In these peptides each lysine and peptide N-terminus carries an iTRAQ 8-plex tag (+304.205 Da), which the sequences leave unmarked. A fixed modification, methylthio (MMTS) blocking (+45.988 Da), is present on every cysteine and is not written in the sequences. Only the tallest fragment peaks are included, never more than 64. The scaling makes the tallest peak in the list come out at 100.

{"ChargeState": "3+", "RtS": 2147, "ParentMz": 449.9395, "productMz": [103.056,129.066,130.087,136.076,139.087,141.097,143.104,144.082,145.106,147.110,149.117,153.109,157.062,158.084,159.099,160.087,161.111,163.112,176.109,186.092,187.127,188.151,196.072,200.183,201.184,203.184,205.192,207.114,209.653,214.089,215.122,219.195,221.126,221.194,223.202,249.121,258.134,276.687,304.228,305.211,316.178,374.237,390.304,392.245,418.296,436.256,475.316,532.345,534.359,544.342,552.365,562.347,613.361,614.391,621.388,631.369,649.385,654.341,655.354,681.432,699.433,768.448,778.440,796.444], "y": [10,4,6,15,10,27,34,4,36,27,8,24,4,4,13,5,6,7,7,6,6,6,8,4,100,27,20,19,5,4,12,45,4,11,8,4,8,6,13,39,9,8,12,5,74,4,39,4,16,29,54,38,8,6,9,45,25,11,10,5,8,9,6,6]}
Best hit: LGSSFTK (very high, 98%)
Mods: only the fixed ones; Molecular formula: C47[13C]14H102N14[15N]2O17; Calculated mass: 1346.8019 Da; Mass error: -3.9 ppm; Bond coverage: 5 of 6; From protein: UTP--glucose-1-phosphate uridylyltransferase (UGP2, Q16851); Position in protein: 432-438; Neutral mass: 1346.797 Da; Stretches of unproven order: T6-K7
Peak assignments:
418.296  b1
552.365  y2
631.369  b4-H2O
305.211  intact tag
475.316  b2
562.347  b3
544.342  b3-H2O
649.385  b4
534.359  a3
390.304  a1
768.448  y4-H2O
621.388  a4
699.433  y3
796.444  b5
276.687  y2++
778.440  b5-H2O
681.432  y3-H2O

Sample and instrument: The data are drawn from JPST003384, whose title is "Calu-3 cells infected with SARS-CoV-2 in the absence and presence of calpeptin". The sample was taken from Homo sapiens. Recorded for this sample: strain: Calu-3; material: cells. The digestion used trypsin. Acquisition was done on TripleTOF 5600.